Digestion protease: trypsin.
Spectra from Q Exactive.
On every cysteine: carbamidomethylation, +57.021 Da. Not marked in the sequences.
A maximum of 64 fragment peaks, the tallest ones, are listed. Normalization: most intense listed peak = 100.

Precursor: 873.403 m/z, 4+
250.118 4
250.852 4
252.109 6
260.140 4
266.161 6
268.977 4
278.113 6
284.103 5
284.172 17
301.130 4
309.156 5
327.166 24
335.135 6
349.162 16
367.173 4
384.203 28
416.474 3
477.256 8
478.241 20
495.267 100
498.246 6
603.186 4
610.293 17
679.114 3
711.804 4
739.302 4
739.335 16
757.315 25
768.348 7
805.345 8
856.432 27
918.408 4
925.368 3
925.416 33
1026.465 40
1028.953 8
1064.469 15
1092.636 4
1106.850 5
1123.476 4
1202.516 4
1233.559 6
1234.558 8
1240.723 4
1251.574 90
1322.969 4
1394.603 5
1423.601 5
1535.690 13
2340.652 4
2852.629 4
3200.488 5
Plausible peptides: {"FVHNCFPYHGYIWNYGALPQTWEDPNHK": 0.99}
Mods: only the fixed ones
Formula: C165H216N42O42S
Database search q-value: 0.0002
Measured neutral mass: 3489.583 Da
Order not shown by the fragments: F1-H3, C5-F6, P7-H9, G10-Y11, W13-N14, Y15-L18, P19-Q20, P25-N26, H27-K28
Assigned peaks: y4 (495.267), y10 (1251.574), y8 (1026.465), y7 (925.416), b3 (384.203), internal-PQTWED (757.315), internal-PQT (327.166), y4-17 (478.241), y5 (610.293), y2 (284.172), internal-PNH (349.162), y6 (739.335), b12 (1535.690), y4-18 (477.256), b6 (805.345), y10-17 (1234.558), b12^2 (768.348), internal-HN (252.109), internal-NY (278.113), y2-18 (266.161), internal-NYG (335.135), y10-18 (1233.559), b4 (498.246), internal-PQT-18 (309.156), b9 (1202.516), internal-YH (301.130), internal-NY-28 (250.118), b14^2 (918.408), b11^2 (711.804)